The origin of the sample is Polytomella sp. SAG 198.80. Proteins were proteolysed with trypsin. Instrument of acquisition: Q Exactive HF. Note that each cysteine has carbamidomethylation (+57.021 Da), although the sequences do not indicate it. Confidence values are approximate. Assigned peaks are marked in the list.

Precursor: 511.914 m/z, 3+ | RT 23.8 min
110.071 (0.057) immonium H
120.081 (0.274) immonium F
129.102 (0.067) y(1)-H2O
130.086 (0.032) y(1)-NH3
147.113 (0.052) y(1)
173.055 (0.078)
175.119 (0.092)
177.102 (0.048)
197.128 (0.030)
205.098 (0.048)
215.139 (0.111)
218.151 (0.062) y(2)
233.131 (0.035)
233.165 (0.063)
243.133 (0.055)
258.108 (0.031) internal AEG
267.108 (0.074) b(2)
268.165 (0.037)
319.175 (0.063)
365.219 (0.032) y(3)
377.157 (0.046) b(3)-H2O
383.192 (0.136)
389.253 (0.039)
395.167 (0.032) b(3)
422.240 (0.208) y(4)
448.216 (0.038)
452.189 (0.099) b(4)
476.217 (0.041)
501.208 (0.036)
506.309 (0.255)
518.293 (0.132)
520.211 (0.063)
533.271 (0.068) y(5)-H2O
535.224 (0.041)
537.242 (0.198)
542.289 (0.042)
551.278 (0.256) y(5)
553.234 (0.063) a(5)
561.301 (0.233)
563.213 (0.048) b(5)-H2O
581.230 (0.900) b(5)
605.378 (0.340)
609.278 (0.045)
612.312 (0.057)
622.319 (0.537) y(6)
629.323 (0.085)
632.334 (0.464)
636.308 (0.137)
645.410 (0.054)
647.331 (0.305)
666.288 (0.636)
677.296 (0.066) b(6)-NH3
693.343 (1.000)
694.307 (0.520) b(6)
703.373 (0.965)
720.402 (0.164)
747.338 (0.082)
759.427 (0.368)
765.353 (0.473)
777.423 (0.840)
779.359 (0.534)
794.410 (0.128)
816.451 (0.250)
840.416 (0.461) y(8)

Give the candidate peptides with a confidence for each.
  HEQGEIFAAEGFAK | 0.99

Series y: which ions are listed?
y1, y2, y3, y4, y5, y6 and y8.